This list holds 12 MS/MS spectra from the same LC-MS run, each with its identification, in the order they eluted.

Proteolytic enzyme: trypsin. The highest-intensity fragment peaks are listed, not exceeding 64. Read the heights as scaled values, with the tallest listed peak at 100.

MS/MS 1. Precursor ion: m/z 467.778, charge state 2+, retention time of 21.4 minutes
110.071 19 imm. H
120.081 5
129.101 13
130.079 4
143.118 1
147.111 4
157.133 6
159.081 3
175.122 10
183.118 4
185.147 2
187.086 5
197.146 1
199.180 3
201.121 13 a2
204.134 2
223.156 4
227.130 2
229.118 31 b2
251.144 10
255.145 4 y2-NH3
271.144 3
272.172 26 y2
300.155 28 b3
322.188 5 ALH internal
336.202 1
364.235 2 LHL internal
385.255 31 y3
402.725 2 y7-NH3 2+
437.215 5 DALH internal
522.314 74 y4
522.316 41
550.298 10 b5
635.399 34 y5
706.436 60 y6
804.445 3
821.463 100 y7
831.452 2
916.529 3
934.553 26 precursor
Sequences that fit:
#1 IDALHLPR | 0.99
Modifications: none | Elemental formula: C42H71N13O11 | Calculated mass: 933.5396 Da | Explained intensity: 78% | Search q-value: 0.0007

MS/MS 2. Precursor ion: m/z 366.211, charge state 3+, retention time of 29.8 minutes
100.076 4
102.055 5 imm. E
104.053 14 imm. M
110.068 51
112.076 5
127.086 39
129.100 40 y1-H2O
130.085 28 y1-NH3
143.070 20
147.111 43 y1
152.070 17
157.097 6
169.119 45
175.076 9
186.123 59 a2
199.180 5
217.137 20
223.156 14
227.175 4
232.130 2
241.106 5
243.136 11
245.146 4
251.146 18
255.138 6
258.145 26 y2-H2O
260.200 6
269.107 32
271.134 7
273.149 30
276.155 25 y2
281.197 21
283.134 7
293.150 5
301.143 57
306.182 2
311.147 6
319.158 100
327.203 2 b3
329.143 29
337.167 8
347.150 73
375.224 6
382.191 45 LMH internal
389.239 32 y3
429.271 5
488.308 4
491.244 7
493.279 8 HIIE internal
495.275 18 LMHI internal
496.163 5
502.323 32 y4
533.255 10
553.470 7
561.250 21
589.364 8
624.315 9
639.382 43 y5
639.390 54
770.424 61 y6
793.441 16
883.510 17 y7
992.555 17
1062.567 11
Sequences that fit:
#1 NVLMHIIEK | 0.99
Modifications: none | Elemental formula: C49H85N13O13S | Calculated mass: 1095.6111 Da | Explained intensity: 37% | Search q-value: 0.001

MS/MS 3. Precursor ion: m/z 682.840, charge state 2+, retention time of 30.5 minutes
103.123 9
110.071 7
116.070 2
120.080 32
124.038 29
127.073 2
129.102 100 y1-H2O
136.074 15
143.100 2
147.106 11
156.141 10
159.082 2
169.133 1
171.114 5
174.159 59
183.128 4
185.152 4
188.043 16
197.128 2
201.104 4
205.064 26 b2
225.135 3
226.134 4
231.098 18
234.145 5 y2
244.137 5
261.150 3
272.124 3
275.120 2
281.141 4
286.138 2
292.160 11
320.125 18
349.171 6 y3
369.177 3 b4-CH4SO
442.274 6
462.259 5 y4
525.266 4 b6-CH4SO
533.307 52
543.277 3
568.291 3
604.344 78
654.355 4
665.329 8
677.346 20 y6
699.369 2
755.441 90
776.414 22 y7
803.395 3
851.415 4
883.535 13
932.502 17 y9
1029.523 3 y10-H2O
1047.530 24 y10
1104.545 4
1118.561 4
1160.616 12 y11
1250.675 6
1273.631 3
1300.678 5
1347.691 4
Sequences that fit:
#1 GM[Oxidation]IDGVVSQLDSK | 0.99
Modifications: oxidation on M2 | Elemental formula: C56H97N15O22S | Calculated mass: 1363.6653 Da | Explained intensity: 30% | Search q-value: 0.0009

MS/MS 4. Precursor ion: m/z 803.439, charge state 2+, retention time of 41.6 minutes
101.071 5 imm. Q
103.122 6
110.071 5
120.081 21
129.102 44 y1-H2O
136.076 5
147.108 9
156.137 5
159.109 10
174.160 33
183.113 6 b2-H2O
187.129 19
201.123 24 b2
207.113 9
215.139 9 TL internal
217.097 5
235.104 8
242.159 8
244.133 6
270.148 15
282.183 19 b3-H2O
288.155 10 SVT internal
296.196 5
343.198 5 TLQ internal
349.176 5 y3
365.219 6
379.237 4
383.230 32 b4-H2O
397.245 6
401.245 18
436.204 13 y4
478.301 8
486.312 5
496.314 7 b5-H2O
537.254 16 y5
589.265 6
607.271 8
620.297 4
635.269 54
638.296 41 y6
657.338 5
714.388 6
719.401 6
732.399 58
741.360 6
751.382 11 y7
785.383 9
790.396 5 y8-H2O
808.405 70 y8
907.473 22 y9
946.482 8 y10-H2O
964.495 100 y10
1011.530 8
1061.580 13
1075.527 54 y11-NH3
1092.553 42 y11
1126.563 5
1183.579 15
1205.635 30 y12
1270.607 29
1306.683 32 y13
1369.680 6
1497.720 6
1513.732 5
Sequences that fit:
#1 LSVTLQGVGITTSDSK | 0.99
Modifications: none | Elemental formula: C68H120N18O26 | Calculated mass: 1604.8621 Da | Explained intensity: 57% | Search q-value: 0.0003

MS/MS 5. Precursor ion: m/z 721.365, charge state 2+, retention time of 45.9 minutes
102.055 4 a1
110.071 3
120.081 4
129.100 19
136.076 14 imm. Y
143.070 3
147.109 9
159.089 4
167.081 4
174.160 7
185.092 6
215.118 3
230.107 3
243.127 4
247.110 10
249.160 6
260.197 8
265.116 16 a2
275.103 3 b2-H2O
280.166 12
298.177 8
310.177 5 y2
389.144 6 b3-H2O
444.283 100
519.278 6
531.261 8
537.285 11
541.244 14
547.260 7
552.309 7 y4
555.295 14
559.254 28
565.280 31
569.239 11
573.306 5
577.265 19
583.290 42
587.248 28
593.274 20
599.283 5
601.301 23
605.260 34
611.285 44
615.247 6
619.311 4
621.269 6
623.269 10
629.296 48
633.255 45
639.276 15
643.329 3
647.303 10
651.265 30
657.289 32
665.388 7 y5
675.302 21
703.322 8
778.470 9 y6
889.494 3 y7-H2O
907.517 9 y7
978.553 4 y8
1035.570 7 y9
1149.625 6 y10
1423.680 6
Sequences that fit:
#1 EYNGAELIELYK | 0.90
Modifications: none | Elemental formula: C66H100N14O22 | Calculated mass: 1440.7137 Da | Explained intensity: 11% | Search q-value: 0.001

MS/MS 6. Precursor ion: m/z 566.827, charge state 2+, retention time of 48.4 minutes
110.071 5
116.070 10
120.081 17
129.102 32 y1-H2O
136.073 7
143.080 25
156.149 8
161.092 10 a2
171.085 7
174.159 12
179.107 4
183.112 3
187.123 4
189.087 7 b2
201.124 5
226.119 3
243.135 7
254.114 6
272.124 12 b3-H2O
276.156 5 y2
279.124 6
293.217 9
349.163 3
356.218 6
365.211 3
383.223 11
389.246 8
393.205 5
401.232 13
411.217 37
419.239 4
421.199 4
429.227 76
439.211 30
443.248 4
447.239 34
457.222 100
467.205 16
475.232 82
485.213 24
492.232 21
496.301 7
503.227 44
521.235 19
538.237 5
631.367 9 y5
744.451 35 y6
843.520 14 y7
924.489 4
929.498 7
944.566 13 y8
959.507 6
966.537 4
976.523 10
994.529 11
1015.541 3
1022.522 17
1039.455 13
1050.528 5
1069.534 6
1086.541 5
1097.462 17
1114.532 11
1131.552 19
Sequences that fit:
#1 STTVLEILEK | 0.90
Modifications: none | Elemental formula: C50H89N11O18 | Calculated mass: 1131.6387 Da | Explained intensity: 14% | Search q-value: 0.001

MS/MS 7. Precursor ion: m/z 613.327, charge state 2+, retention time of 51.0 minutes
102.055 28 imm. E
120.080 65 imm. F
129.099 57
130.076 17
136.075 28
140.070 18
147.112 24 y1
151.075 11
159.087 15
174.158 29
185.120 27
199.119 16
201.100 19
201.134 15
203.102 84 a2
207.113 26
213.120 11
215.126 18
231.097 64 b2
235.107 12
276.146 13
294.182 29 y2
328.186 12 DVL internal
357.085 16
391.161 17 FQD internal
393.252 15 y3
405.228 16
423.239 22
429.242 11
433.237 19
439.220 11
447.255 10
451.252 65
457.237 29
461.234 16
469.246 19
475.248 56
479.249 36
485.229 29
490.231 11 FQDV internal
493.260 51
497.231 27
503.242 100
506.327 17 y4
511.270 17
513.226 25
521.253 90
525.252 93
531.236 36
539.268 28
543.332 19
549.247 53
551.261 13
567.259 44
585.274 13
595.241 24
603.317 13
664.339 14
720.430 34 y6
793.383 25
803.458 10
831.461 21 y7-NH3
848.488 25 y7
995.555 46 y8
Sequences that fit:
#1 TEFQDVLVFK | 0.99
Modifications: none | Elemental formula: C58H88N12O17 | Calculated mass: 1224.6390 Da | Explained intensity: 26% | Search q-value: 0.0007

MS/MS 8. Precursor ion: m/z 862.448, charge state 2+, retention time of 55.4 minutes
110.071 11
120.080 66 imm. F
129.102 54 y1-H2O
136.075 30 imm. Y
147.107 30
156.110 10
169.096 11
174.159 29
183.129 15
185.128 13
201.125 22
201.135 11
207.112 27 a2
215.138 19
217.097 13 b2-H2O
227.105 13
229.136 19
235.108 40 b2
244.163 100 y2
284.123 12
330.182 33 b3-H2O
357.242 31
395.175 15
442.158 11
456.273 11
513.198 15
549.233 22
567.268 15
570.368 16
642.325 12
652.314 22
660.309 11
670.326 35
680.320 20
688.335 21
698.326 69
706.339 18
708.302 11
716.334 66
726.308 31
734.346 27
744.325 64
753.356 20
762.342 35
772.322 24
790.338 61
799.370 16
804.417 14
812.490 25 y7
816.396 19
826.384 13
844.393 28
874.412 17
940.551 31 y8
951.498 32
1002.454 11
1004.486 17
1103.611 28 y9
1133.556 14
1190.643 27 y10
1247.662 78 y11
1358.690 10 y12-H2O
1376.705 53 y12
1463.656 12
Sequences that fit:
#1 FSIEGSYQLENVLPK | 0.99
Modifications: none | Elemental formula: C79H122N18O25 | Calculated mass: 1722.8829 Da | Explained intensity: 36% | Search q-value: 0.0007

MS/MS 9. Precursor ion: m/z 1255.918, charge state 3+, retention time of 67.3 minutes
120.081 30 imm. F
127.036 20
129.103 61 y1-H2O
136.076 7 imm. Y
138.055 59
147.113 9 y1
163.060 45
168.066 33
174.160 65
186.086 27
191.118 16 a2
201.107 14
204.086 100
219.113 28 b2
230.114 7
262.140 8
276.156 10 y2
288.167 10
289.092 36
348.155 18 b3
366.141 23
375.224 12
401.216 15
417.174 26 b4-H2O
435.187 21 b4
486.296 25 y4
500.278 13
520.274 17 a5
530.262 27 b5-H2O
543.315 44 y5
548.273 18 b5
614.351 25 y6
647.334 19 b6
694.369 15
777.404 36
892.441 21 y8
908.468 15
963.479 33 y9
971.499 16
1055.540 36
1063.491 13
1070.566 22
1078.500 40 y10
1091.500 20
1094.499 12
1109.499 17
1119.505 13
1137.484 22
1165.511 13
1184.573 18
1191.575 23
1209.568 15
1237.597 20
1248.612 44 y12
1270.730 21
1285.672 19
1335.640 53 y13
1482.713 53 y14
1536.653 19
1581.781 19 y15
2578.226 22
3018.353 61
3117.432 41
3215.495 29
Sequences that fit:
#1 FAESIVVSECTPEAFKECDVVFSGLDADYAGPIEK | 0.99
Modifications: none | Elemental formula: C168H253N37O57S2 | Calculated mass: 3764.7477 Da | Explained intensity: 39% | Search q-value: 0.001

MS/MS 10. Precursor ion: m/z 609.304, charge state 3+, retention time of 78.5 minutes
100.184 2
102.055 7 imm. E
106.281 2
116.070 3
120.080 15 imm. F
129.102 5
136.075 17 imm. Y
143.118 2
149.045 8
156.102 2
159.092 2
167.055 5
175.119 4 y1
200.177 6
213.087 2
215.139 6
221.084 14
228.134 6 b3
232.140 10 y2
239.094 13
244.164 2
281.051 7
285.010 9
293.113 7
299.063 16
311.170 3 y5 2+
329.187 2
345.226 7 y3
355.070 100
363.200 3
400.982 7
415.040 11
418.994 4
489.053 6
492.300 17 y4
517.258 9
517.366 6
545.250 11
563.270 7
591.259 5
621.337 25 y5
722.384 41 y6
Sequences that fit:
#1 GGLYEIEDNLTEFLGR | 0.90
Modifications: none | Elemental formula: C81H124N20O28 | Calculated mass: 1824.8894 Da | Explained intensity: 35% | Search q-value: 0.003

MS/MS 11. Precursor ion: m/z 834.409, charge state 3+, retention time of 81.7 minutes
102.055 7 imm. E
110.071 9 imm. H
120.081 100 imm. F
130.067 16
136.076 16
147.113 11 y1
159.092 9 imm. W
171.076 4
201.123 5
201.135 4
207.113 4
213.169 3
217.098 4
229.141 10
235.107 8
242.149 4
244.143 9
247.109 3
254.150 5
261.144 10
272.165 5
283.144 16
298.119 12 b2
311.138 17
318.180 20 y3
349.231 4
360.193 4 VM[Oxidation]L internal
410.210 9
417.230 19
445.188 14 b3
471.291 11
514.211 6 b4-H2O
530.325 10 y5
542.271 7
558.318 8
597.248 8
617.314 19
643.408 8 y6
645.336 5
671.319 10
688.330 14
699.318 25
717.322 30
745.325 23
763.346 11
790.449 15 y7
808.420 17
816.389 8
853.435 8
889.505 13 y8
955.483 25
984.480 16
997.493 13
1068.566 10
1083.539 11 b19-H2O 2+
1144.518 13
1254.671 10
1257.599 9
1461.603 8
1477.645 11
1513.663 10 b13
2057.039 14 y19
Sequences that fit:
#1 [Gln->pyro-Glu]-QWFSTVNQHASEDVVM[Oxidation]LLVGNK | 0.90
Modifications: cyclisation to pyroglutamate on the N-terminus and oxidation on M16 | Elemental formula: C111H169N29O35S | Calculated mass: 2500.2057 Da | Explained intensity: 35% | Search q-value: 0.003

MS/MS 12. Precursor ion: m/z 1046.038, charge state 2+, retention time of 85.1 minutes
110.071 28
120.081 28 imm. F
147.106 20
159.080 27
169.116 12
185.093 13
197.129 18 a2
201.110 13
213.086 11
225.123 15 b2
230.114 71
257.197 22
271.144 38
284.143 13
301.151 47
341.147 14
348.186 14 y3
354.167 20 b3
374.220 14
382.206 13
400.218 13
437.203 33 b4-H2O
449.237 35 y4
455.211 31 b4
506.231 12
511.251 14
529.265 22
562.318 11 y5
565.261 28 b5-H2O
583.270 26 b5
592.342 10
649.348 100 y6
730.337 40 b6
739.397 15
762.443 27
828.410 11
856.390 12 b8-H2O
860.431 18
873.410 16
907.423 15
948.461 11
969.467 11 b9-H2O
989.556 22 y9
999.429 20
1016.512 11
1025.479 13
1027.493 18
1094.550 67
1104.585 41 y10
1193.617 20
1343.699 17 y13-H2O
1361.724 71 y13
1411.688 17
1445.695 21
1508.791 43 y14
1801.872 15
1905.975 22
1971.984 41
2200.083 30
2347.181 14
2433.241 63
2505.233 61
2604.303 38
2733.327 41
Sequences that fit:
#1 [Gln->pyro-Glu]-QIETQFGSLDNLISLTNSK | 0.99
Modifications: cyclisation to pyroglutamate on the N-terminus | Elemental formula: C91H147N23O33 | Calculated mass: 2090.0532 Da | Explained intensity: 37% | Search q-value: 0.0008
Likely interfering peptide: SAAAVEVASFLNGNIIEHDVPEEFFANLK, charge 3, m/z 1044.53; its peaks: 230.114 is b3 | 301.151 is b4 | 400.218 is b5 | 592.342 is y5 | 1094.550 is y9 | 1193.617 is y10 | 1445.695 is y12 | 1971.984 is y17